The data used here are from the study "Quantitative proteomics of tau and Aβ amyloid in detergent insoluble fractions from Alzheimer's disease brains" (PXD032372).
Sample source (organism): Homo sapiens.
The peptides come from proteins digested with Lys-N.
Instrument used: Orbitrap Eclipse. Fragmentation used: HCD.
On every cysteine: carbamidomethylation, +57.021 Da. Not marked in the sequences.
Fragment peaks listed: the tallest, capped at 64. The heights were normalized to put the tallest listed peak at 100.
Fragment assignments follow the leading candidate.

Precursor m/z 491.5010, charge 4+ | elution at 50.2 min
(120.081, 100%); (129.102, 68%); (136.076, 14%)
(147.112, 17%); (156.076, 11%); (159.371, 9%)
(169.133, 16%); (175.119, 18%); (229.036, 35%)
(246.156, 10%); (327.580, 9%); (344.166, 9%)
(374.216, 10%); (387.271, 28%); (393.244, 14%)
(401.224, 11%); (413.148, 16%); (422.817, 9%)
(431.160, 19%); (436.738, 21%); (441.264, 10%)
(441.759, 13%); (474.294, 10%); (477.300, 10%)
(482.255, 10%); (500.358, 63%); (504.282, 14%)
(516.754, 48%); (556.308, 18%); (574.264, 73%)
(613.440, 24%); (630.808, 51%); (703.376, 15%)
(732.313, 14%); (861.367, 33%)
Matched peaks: 175.119 y1 +R, 246.156 y2 +A, 436.738 y8(2+), 516.754 y9(2+) +C, 574.264 y10(2+) +D, 630.808 y11(2+) +L, 556.308 b5, 703.376 b6 +F, 482.255 b4-NH3, 120.081 imm F
Candidate: KEIQGFLDCAARAQEAR
Certainty: secure
Chemical formula: C82H135N27O27S; Calculated monoisotopic mass: 1961.9741 Da; Mass error: +0.4 ppm; Matched intensity: 43%; Bond coverage: 7 of 16; Source protein: Small ribosomal subunit protein mS37 (CHCHD1, Q96BP2); Location: 68-84; Organism: Homo sapiens